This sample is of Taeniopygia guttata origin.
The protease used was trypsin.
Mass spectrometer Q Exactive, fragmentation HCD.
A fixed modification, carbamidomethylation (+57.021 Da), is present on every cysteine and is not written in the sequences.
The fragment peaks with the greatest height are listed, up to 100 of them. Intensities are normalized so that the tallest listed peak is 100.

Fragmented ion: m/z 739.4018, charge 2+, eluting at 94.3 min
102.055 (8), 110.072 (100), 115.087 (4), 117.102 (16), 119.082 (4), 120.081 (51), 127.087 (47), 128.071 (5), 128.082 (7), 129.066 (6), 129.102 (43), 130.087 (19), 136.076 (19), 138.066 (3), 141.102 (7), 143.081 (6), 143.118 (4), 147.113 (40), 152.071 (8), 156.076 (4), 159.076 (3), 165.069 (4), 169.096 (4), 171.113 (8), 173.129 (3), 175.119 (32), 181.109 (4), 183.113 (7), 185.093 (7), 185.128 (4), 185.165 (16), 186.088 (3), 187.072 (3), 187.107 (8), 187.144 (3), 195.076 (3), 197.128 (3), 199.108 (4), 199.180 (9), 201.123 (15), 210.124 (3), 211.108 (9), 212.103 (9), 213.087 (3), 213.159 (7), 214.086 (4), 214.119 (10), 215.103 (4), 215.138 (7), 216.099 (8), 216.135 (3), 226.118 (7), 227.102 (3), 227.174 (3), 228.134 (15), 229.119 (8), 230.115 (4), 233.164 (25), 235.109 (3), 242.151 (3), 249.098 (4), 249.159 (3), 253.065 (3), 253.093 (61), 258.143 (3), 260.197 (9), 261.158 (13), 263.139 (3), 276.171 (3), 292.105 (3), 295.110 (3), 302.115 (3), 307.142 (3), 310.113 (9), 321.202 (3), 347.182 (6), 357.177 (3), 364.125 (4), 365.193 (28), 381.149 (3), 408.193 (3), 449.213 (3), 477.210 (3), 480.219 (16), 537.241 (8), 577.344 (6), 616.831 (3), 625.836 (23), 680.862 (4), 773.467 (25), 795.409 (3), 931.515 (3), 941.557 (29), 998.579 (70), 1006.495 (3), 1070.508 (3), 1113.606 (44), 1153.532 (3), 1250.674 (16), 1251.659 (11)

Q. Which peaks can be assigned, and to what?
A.
ion	m/z
y1 +R	175.119
y5	577.344
y7 +PV	773.467
y9 +PA	941.557
y10 +G	998.579
y11 +D	1113.606
y12 +H	1250.674
y12^2	625.836
b2 +VQ	228.134
b3 +H	365.193
b4 +D	480.219
b5 +G	537.241
y12-18^2	616.831
y13-18^2	680.862
b2-18	210.124
b2-17	211.108
b3-18	347.182
internal AA-28	115.087
internal PA-28	141.102
internal AA	143.081
internal VA-28	143.118
internal PA	169.096
internal VA	171.113
internal PV	197.128
internal GPA	226.118
internal FL-28	233.164
internal VAA	242.151
internal HD	253.093
internal FL	261.158
internal HDG	310.113
internal QHD	381.149
Imm-H	110.072
Imm-F	120.081

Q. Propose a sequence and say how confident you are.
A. VQHDGPAPVAAFLR
Estimated confidence: firm
Other possibilities: n/a

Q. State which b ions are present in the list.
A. b2, b3, b4 and b5.

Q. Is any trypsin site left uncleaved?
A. Missed sites: 0.

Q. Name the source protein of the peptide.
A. Uncharacterized protein (A0A674GE80), residues 34 to 47.